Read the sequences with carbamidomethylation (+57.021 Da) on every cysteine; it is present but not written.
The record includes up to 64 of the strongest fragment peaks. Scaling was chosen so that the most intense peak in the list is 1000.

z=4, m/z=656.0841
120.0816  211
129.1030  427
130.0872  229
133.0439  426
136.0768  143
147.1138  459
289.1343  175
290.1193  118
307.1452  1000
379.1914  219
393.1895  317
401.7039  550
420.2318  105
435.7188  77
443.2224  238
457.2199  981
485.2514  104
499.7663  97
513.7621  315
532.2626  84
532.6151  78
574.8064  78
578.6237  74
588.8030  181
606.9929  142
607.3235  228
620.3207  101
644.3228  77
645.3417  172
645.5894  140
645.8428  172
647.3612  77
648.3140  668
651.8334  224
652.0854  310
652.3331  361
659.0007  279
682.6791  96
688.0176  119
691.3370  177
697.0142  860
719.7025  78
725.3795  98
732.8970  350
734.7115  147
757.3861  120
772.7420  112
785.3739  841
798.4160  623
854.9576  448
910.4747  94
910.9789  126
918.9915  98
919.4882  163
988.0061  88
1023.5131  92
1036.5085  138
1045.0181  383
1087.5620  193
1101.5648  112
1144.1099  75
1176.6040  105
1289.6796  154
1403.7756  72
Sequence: (+43.01)-ADRVYHQLMGHRPQLENLLCK 75% / something else 25%
Fragment ions:
- 129.1030: y1-H2O
- 130.0872: y1-NH3
- 133.0439: Imm-C(cam)
- 136.0768: Imm-Y
- 147.1138: y1
- 289.1343: y2-H2O
- 290.1193: y2-NH3
- 307.1452: y2
- 393.1895: b6²⁺
- 420.2318: y3
- 457.2199: b7²⁺
- 485.2514: b4
- 513.7621: b8²⁺
- 532.6151: y13³⁺
- 620.3207: a5
- 647.3612: y5
- 648.3140: b5
- 651.8334: precursor-NH3⁴⁺
- 652.0854: precursor-NH3⁴⁺ isotope
- 652.3331: precursor-NH3⁴⁺ 2nd isotope
- 659.0007: b16³⁺
- 697.0142: b17³⁺
- 732.8970: y12²⁺
- 734.7115: b18³⁺
- 785.3739: b6
- 798.4160: y13²⁺
- 854.9576: y14²⁺
- 910.4747: y15-NH3²⁺
- 910.9789: y15-NH3²⁺ isotope
- 918.9915: y15²⁺
- 919.4882: y15²⁺ isotope
- 988.0061: b16²⁺
- 1036.5085: b17-NH3²⁺
- 1045.0181: b17²⁺
- 1101.5648: b18²⁺

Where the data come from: The protease used was trypsin. Peptides were fragmented with HCD and the spectra were recorded on Orbitrap Exploris 480.